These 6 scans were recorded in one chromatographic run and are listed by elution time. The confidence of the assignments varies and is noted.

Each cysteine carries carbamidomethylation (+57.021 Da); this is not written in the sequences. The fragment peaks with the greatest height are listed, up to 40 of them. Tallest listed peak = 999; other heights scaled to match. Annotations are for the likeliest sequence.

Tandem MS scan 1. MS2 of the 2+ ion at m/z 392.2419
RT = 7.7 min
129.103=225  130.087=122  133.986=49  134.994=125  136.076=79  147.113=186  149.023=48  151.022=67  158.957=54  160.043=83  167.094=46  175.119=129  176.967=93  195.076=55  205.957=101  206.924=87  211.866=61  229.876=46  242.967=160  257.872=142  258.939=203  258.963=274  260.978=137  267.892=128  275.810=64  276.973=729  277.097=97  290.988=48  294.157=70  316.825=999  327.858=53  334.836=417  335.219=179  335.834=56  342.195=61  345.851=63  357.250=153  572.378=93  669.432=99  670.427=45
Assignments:
y1-H2O	129.103
y1-NH3	130.087
y1	147.113
b2-NH3	195.076
y6²⁺	335.219
y3	357.250
y5	572.378
y6	669.432
Assignment: NPSKPIK
Reliability: 0.90

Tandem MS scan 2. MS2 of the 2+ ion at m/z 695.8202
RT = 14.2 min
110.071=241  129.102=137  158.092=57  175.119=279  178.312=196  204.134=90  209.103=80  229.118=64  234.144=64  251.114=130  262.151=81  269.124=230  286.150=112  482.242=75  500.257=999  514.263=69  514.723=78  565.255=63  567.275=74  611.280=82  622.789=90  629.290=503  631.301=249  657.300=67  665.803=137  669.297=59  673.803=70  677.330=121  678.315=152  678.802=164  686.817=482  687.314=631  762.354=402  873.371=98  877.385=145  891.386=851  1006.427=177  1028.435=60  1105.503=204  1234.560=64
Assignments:
imm(H)	110.071
y1-NH3	158.092
y1	175.119
internal VE	229.118
y2	262.151
b2-NH3	269.124
b2	286.150
y4-H2O	482.242
y4	500.257
b4	514.263
b8²⁺	514.723
b9²⁺	565.255
b5-H2O	611.280
y10-NH3²⁺	622.789
b5	629.290
y10²⁺	631.301
parent-H2O²⁺	686.817
parent-NH3²⁺	687.314
y6	762.354
b7-H2O	873.371
y7	877.385
b7	891.386
y8	1006.427
b8	1028.435
y9	1105.503
Assignment: ERVEDFDHTSR
Reliability: 0.99

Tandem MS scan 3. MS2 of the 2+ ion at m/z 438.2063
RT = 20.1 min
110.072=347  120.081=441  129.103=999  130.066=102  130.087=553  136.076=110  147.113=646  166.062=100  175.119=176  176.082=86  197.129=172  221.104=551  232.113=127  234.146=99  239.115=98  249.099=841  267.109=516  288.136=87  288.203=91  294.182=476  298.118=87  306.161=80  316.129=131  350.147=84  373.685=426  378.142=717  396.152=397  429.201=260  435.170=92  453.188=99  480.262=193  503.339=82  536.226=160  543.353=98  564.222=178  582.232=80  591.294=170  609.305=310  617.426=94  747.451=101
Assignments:
imm(H)	110.072
imm(F)	120.081
y1-H2O	129.103
y1-NH3	130.087
y1	147.113
a2	239.115
b2-H2O	249.099
b2	267.109
y2	294.182
internal NSN-H2O	298.118
internal NSN	316.129
y6²⁺	373.685
parent-H2O²⁺	429.201
internal HNSN	453.188
b5-H2O	564.222
b5	582.232
y5-H2O	591.294
y5	609.305
Assignment: EHNSNFK
Reliability: 0.95

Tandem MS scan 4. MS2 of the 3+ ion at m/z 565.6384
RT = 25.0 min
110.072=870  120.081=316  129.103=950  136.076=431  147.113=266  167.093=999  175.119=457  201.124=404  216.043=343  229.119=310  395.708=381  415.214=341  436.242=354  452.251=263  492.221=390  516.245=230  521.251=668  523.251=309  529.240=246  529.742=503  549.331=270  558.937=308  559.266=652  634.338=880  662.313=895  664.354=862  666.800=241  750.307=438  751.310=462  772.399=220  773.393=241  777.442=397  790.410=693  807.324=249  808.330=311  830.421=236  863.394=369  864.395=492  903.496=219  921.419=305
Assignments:
y1-H2O	129.103
imm(Y)	136.076
y1	147.113
b6²⁺	395.708
y4	436.242
y5	549.331
y6	664.354
b6-H2O	772.399
b6-NH3	773.393
y7	777.442
b6	790.410
Assignment: LKEQYQQLDITSTK
Reliability: 0.90

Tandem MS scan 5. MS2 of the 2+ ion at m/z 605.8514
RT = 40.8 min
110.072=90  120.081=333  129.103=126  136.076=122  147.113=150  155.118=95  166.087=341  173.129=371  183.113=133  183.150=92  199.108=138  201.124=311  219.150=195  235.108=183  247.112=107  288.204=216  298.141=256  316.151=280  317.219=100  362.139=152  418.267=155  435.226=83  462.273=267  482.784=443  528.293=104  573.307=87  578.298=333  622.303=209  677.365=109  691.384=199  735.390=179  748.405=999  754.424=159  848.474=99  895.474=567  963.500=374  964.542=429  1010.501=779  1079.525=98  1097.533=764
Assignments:
imm(H)	110.072
imm(F)	120.081
a2	219.150
y2	288.204
y8²⁺	482.784
b6-H2O	677.365
y6	754.424
y8	964.542
Assignment: FVPLTHLDLR
Reliability: 0.90
Apparently also in the isolation window: LSDFGLCTGLK/2 at m/z 605.81, with y1 147.113, b2 201.124, b3 316.151, y3 317.219, y4 418.267, y5 578.298, y6 691.384, y7 748.405, y8 895.474, y9 1010.501, y10 1097.533

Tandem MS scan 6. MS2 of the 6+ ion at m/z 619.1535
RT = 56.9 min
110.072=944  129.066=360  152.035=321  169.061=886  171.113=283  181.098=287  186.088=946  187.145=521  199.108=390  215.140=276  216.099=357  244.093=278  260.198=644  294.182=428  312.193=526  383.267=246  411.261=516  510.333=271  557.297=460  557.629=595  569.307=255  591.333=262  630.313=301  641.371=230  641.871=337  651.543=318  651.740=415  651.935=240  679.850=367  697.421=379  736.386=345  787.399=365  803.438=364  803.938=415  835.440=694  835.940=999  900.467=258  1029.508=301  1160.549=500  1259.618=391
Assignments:
imm(H)	110.072
a2	216.099
b2	244.093
y5	591.333
y12²⁺	641.871
y15²⁺	803.438
y15²⁺ M+1	803.938
Assignment: NETLDATHLAEFHQIEGVVADHGLTLGHLM[Oxidation]GVLR
Reliability: 0.60
Other possibilities: other, probability 0.40

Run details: The specimen is from Homo sapiens. Conditions of this sample: strain: HepG2; material: cells; genotype: ectopic expression of FLAG-tagged insulin receptor; extract: anti-FLAG immunoprecipitation of insulin receptor, on-bead trypsin digest. The peptides result from digestion with trypsin. Acquisition: HCD on Orbitrap Fusion Lumos.